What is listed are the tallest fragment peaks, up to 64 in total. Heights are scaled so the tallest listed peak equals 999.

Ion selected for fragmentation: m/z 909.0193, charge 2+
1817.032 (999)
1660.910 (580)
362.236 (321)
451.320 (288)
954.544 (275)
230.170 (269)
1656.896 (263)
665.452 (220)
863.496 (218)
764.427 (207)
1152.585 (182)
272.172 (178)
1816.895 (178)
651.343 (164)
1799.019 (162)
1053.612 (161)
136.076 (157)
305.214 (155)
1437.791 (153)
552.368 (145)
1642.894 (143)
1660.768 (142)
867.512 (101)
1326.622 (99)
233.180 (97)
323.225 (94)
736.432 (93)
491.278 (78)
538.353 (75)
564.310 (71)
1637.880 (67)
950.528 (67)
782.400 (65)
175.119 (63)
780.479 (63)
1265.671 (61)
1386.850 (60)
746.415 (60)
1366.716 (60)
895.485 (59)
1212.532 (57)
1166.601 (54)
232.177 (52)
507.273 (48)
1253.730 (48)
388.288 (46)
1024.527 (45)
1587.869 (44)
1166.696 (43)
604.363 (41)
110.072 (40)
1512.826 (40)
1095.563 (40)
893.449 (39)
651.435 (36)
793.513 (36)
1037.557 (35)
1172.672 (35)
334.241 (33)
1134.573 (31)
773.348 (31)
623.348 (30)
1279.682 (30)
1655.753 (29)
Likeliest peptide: [TMTpro]-GW[Oxidation]SIVSSDLTK[TMTpro] (confidence 90%)
Modifications: a TMTpro tag on the N-terminus, oxidation on W2 and a TMTpro tag on K11
Formula: C69[13C]14H135N15[15N]4O25
Monoisotopic mass: 1816.0228 Da
Error: +0.7 ppm
Intensity explained: 55%
Cleavages seen: 10 of 10
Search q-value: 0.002
Protein match: Titin (TTN, A0A9F5I8Y1)
Residues the ladder does not order: none
Annotated peaks:
451.320,y1
552.368,y2
665.452,y3
780.479,y4
867.512,y5
954.544,y6
1053.612,y7
1166.696,y8
1253.730,y9
362.236,b1
564.310,b2
651.343,b3
764.427,b4
863.496,b5
950.528,b6
1037.557,b7
1152.585,b8
1265.671,b9
1366.716,b10
1437.791,y10-H2O
746.415,b4-H2O
1134.573,b8-H2O
334.241,a1
623.348,a3
736.432,a4
1817.032,parent
305.214,cleaved tag

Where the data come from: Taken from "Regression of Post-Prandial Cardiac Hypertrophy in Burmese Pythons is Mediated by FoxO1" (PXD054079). The biological material was derived from Python bivittatus. Recorded for this sample: material: heart ventricle tissue; mixed: pooled feeding timepoints (TMT multiplex). The proteins underwent trypsin digestion. The experiment used Q Exactive HF-X as its mass spectrometer. Multiply charged fragments may be listed at their singly charged m/z, since the data were charge-deconvoluted.